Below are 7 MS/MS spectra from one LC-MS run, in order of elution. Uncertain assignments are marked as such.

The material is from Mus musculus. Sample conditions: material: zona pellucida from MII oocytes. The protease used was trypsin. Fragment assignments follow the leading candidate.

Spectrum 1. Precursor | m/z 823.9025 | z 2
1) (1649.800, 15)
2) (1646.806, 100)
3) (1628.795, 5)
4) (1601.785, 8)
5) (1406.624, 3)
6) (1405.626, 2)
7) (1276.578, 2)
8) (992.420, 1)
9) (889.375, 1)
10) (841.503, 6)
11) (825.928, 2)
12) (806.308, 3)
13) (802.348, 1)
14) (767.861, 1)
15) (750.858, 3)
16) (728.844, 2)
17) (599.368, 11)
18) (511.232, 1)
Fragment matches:
599.368,y5
841.503,y6
1276.578,y9
1405.626,y10
806.308,b6
750.858,b11 2+
1646.806,precursor
1406.624,y10 isotope
Best hit: LKEC(+57.02)C(+57.02)DK(+114.03)PLLEK (40%)

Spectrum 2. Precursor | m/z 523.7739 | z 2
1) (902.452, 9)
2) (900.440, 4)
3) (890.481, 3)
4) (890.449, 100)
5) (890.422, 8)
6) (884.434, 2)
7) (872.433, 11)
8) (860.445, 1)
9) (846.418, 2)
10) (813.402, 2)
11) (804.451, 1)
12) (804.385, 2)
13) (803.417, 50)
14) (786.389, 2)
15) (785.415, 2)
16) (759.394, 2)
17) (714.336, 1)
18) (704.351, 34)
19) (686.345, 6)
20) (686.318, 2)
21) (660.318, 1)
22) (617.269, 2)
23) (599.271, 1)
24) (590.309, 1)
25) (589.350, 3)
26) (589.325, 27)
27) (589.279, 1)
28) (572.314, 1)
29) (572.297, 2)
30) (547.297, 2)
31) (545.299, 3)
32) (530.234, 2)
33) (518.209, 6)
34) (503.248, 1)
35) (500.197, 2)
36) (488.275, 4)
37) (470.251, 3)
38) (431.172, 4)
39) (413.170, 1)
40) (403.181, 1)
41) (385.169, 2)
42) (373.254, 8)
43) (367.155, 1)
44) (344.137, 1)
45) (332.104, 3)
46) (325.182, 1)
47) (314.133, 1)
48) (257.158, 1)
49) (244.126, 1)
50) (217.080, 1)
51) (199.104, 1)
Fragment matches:
373.254,y3
488.275,y4
589.325,y5
704.351,y6
803.417,y7
890.449,y8
244.126,b2
872.433,b8
257.158,y2-NH3
572.297,y5-NH3
686.345,y6-H2O
785.415,y7-H2O
786.389,y7-NH3
325.182,b3-H2O
217.080,DT internal
332.104,DTD internal
403.181,SVDT internal
431.172,VDTD internal
Best hit: (+57.02)-VSVDTDVVR (80%)

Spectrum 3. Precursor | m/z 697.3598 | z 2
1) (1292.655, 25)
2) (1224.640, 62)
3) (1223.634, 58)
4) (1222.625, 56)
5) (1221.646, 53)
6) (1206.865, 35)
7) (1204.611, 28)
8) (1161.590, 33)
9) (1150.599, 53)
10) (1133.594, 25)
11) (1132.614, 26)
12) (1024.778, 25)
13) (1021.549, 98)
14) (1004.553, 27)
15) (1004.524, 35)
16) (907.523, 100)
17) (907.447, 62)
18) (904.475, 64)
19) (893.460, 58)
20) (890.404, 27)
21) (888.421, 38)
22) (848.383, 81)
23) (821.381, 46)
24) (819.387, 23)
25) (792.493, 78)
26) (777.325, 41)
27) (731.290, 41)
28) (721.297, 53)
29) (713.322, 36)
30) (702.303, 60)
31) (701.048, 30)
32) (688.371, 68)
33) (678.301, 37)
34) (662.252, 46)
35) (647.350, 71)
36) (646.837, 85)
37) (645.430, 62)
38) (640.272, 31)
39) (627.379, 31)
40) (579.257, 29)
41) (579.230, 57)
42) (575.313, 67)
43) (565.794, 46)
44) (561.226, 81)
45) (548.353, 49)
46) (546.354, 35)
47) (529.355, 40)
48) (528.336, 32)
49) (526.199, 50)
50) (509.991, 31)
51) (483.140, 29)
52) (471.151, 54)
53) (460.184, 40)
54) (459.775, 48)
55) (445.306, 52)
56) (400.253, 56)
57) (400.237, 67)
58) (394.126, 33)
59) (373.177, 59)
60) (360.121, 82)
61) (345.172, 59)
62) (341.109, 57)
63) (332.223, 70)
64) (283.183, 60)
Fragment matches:
332.223,y2
445.306,y3
546.354,y4
645.430,y5
792.493,y6
907.523,y7
1021.549,y8
1150.599,y9
1221.646,y10
1292.655,y11
646.837,y11 2+
373.177,b4
848.383,b8
528.336,y4-H2O
1004.553,y8-NH3
1132.614,y9-H2O
1133.594,y9-NH3
1204.611,y10-NH3
731.290,b7-H2O
345.172,a4
688.371,precursor-H2O 2+
400.253,TLK(+57.02) internal
Best hit: TAAENDFVTLK(+57.02)K (70%); or TAAENDFVTLKK(+57.02) (5%)

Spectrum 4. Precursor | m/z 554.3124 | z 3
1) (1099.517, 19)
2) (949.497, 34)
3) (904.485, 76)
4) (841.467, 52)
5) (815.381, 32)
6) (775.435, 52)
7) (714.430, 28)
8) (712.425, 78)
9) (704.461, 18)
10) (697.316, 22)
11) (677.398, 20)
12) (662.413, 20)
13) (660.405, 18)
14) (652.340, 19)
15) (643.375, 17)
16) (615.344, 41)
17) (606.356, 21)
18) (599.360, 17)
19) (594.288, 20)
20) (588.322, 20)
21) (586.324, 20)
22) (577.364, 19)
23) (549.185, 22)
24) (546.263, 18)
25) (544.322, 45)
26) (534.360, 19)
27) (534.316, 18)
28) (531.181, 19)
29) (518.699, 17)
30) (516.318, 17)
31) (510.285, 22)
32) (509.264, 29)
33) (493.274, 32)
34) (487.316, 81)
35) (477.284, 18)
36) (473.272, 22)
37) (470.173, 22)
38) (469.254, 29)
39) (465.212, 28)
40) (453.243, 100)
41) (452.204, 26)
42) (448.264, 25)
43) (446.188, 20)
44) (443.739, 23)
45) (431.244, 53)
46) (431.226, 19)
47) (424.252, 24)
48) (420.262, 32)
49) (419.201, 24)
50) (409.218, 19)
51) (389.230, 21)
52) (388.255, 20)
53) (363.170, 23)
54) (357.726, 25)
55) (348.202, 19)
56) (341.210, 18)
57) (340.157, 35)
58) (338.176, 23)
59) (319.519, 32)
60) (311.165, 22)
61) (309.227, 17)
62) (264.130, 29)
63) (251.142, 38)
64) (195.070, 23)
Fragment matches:
487.316,y4
712.425,y6
841.467,y7
493.274,b3
606.356,b4
949.497,b7
348.202,y6-NH3 2+
Best hit: LK(+114.03)HLVDEPQNLIK (40%)

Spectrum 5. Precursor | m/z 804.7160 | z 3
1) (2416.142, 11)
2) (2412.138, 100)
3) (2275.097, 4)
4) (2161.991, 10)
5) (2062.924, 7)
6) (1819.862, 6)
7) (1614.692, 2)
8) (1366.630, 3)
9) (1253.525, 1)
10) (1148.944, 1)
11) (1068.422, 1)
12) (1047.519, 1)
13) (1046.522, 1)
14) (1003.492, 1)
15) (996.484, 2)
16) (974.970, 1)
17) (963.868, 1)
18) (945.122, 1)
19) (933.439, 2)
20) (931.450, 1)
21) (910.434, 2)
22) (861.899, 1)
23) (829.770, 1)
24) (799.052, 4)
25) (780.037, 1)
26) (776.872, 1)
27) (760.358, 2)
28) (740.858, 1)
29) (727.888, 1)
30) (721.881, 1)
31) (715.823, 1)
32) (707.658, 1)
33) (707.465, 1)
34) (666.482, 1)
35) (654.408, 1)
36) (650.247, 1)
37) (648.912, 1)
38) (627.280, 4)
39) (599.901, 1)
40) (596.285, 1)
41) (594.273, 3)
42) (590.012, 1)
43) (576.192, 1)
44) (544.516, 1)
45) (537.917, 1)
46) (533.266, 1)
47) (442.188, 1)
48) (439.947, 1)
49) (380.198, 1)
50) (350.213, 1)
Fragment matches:
1068.422,y8
1253.525,y9
627.280,y9 2+
1366.630,y10
2062.924,y16
2161.991,y17
2275.097,y18
350.213,b3
594.273,b5
933.439,b8
1046.522,b9
931.450,b15 2+
533.266,y4-H2O
727.888,b12-H2O 2+
799.052,precursor-NH3 3+
2412.138,precursor
1047.519,b9 isotope
Best hit: HLVDEPQNLIK(+57.02)QNC(+57.02)DQFEK (35%); or HLVDEPQNLIKQNC(+57.02)D(+57.02)QFEK (5%)

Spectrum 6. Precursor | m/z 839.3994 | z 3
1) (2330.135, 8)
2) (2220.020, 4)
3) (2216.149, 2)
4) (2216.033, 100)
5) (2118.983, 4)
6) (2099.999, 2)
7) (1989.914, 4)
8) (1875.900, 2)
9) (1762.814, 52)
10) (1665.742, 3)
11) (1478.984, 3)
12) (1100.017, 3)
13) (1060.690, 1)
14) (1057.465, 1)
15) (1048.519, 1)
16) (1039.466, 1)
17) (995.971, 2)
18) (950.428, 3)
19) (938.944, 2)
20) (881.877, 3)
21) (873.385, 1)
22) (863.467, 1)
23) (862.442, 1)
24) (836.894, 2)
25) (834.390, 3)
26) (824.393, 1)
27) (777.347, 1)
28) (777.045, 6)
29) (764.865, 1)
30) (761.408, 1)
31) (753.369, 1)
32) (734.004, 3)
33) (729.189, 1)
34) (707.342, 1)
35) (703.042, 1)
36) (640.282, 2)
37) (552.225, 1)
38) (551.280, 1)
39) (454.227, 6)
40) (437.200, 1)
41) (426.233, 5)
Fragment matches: none made
Best hit: no confident match

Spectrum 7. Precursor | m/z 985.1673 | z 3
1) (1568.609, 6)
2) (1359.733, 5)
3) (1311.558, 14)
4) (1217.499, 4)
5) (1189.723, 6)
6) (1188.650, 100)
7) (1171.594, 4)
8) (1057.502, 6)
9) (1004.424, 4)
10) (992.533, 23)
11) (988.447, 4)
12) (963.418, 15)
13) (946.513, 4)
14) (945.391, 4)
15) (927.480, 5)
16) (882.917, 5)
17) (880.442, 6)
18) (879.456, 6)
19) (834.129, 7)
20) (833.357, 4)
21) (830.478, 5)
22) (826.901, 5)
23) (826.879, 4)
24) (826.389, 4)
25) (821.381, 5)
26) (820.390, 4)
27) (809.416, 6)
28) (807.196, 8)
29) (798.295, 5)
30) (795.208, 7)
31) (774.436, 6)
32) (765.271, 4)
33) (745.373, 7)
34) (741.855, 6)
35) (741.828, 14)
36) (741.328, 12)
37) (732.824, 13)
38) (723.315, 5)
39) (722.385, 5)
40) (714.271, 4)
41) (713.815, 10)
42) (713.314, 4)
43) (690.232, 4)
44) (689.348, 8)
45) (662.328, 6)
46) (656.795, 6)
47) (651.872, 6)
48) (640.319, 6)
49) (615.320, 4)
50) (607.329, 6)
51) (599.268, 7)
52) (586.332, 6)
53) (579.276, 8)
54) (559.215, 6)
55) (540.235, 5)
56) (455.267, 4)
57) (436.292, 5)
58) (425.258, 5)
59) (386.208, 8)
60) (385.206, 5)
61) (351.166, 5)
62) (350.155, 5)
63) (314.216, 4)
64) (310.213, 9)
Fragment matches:
879.456,y8
992.533,y9
1188.650,y11
385.206,b4
963.418,b9
1311.558,b12
310.213,IPV internal
Best hit: AALEFQDGMYANLGIGIPVLASNYISPK picked at isotope +1 (50%); or AALEFQDGMYAN(+0.98)LGIGIPVLASNYISPK (5%)